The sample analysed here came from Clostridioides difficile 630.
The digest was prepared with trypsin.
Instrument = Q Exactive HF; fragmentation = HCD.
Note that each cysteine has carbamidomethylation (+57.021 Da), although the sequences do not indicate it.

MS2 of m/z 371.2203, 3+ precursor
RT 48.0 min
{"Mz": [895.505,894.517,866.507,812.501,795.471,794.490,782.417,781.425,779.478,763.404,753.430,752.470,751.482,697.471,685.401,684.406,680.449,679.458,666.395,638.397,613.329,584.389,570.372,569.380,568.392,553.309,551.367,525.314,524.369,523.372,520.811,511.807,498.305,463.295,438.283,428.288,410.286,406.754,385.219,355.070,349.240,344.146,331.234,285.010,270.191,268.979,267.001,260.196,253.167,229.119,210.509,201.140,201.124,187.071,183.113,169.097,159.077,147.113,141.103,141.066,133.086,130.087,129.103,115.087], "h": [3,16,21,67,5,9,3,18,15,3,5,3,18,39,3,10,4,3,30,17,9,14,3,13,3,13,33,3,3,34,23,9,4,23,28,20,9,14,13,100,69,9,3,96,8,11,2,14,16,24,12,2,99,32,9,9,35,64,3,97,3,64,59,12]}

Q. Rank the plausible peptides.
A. ADLDLRPALK
Probability: 0.99

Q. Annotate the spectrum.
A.
129.103 → y1-H2O
130.087 → y1-NH3
147.113 → y1
159.077 → a2
187.071 → b2
260.196 → y2
331.234 → y3
344.146 → int(DLD)
349.240 → y6++
385.219 → int(DLR)
406.754 → y7++
428.288 → y4
438.283 → int(LRPA)
463.295 → y8++
498.305 → int(LDLR)
511.807 → y9-H2O++
520.811 → y9++
584.389 → y5
680.449 → y6-NH3
697.471 → y6
753.430 → a7
763.404 → b7-H2O
781.425 → b7
794.490 → y7-H2O
795.471 → y7-NH3
812.501 → y7